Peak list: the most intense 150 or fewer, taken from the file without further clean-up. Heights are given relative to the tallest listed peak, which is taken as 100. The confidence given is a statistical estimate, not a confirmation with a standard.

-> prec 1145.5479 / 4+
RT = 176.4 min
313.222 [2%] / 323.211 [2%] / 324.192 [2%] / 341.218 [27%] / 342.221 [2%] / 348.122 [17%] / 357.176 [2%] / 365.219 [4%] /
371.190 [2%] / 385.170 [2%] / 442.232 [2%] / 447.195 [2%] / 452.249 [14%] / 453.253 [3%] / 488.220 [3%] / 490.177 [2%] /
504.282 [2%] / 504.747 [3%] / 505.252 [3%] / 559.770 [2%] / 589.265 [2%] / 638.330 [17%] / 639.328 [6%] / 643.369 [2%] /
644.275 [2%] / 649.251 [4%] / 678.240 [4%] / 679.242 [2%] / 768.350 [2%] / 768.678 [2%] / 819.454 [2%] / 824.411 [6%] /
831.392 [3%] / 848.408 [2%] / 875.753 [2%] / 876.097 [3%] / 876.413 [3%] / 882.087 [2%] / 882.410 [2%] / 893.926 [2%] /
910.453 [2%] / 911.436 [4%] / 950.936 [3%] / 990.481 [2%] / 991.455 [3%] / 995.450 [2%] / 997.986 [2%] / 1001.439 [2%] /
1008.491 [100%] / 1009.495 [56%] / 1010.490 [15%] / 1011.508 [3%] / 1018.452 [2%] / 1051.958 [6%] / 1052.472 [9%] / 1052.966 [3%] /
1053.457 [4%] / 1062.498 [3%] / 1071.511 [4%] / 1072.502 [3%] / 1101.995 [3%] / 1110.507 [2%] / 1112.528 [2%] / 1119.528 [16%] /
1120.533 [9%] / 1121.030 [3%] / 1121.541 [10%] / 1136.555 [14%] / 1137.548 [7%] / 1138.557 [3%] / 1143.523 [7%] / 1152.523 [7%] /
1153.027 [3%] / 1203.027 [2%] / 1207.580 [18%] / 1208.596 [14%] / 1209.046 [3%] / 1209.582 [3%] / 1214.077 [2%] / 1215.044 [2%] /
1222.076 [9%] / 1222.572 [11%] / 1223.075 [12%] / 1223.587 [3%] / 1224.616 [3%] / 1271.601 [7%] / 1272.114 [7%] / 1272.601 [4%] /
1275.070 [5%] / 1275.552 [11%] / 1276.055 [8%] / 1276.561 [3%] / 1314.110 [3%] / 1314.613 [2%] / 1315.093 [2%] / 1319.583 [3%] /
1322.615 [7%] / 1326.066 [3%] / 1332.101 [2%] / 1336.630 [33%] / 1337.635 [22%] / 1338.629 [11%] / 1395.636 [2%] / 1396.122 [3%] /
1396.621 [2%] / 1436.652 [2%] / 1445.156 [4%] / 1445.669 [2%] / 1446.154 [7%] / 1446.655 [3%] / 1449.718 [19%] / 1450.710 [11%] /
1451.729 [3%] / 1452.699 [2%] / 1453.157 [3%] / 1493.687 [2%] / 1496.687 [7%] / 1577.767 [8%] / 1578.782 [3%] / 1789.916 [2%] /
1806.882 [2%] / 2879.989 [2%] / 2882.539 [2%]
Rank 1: QLVPTMC[Carbamidomethyl]GMPLNMHLISSMVSDVTMDLQIEAQPSWWSFAK 90%
Mods: carbamidomethylation on C7; Mass error: +0.8 ppm; Cleavages seen: 17 of 39; From protein: Vitellogenin (NEMVEDRAFT_v1g205229, A7S177); Position in protein: 909-948; Organism: Nematostella vectensis; Observed mass: 4578.162 Da
Marked peaks:
1008.491 → y8+
1009.495 → y8+ iso1
1336.630 → y11+
341.218 → b3+
1337.635 → y11+ iso1
1449.718 → y12+
1207.580 → y10+
348.122 → internal TMD
638.330 → y5+
1119.528 → y9-NH3+
1010.490 → y8+ iso2
1136.555 → y9+
452.249 → y4+
1223.075 → b22++ iso2
1450.710 → y12+ iso1
1338.629 → y11+ iso2
1222.572 → b22++ iso1
1121.541 → y9-NH3+ iso2
1120.533 → y9-NH3+ iso1
1222.076 → b22++
1577.767 → y13+
1271.601 → b23++
639.328 → y5+ iso1
824.411 → y6+
365.219 → y3+
678.240 → internal PTMC[Carbamidomethyl]GM
1071.511 → b19++
1445.156 → b26++
911.436 → y7+
1578.782 → y13+ iso1
505.252 → y8++ iso1
1062.498 → b19-H2O++
488.220 → internal MDLQ
1223.587 → b22++ iso3
453.253 → y4+ iso1
1319.583 → y11-NH3+
504.747 → y8++
991.455 → y8-NH3+
1436.652 → b26-NH3++
559.770 → y9-H2O++
324.192 → b3-NH3+
990.481 → y8-H2O+
1445.669 → b26++ iso1
357.176 → internal DLQ
1001.439 → b9-NH3+
910.453 → b16-NH3++
342.221 → b3+ iso1
323.211 → b3-H2O+
1112.528 → b20-NH3++
313.222 → a3+
442.232 → internal QIEA
1018.452 → b9+
679.242 → internal PTMC[Carbamidomethyl]GM iso1
490.177 → internal PTMC[Carbamidomethyl]
371.190 → internal QIE

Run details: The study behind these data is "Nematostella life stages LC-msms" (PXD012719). Material from Nematostella vectensis was analysed. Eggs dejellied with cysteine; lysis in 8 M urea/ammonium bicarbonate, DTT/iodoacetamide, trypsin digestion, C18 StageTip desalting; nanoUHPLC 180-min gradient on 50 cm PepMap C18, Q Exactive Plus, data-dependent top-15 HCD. Proteolytic enzyme: trypsin. Fragmented by HCD.